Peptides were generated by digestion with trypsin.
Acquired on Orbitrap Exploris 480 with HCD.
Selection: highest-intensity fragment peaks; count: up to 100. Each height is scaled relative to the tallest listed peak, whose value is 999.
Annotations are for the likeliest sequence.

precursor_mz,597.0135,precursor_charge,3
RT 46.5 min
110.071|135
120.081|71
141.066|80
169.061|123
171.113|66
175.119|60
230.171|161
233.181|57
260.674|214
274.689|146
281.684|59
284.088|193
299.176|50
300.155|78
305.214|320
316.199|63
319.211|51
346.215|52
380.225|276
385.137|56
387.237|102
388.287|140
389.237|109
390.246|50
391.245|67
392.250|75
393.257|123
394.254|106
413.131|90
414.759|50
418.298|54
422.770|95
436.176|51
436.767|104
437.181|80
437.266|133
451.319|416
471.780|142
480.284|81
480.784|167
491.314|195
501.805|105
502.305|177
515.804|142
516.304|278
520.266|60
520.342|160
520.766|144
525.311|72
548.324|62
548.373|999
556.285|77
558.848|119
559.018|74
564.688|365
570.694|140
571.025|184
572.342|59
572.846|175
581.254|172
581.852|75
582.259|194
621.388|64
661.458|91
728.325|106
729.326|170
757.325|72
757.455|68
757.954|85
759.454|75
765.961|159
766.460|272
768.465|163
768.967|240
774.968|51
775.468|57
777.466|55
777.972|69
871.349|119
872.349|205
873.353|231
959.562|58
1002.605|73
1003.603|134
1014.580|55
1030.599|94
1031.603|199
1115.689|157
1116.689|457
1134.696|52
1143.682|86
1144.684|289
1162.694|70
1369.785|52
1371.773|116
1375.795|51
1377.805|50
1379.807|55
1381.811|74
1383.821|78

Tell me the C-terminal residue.
Lysine (K).

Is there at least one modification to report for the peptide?
Yes (a TMTpro tag on the N-terminus, phosphorylation on S4 and a TMTpro tag on K10).

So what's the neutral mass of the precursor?
1788.019 Da, from (m/z − 1.00728) × 3.

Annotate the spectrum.
451.319 [y1 +K(tmtpro)] | 548.373 [y2 +P] | 274.689 [y2++] | 661.458 [y3 +L] | 281.684 [b2++ +(tmtpro)-RT] | 759.454 [b4-H3PO4] | 380.225 [b4-H3PO4++] | 436.767 [b5-H3PO4++] | 959.562 [b6-H3PO4] | 480.284 [b6-H3PO4++] | 520.266 [b6-H2O++] | 520.766 [b6-NH3++] | 1030.599 [b7-H3PO4] | 515.804 [b7-H3PO4++] | 556.285 [b7-NH3++] | 1143.682 [b8-H3PO4] | 572.342 [b8-H3PO4++] | 305.214 [tag ion]

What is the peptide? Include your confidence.
(tmtpro)-RTQS(ph)LSALPK(tmtpro) (0.95)

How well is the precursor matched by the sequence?
We calculate m/z 597.0125, so the error is +1.7 ppm.